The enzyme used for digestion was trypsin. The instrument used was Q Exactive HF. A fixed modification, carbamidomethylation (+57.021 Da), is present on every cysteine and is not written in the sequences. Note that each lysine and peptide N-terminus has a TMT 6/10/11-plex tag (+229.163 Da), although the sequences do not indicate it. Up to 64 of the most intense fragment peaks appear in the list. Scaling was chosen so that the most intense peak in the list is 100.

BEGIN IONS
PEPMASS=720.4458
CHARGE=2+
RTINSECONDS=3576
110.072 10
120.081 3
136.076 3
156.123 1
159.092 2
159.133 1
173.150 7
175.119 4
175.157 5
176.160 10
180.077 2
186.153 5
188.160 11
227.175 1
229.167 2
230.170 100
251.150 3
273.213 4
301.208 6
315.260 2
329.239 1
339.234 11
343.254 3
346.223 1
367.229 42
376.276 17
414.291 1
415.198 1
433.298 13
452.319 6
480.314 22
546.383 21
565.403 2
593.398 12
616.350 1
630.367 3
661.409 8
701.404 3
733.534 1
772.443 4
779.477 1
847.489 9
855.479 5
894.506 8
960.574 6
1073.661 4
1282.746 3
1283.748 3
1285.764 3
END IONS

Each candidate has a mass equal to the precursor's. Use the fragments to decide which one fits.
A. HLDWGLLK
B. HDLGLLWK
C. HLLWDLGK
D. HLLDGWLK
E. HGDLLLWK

It is C, HLLWDLGK. Count of matched b and y ions: 5 for A, 3 for B, 12 for C, 7 for D and 3 for E.

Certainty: 99%
Explained peaks:
376.276	y1
433.298	y2
546.383	y3
661.409	y4
847.489	y5
960.574	y6
1073.661	y7
367.229	b1
480.314	b2
593.398	b3
779.477	b4
894.506	b5
339.234	a1
452.319	a2
565.403	a3
227.175	LL internal
415.198	LWD internal
110.072	immonium H
159.092	immonium W
230.170	tag ion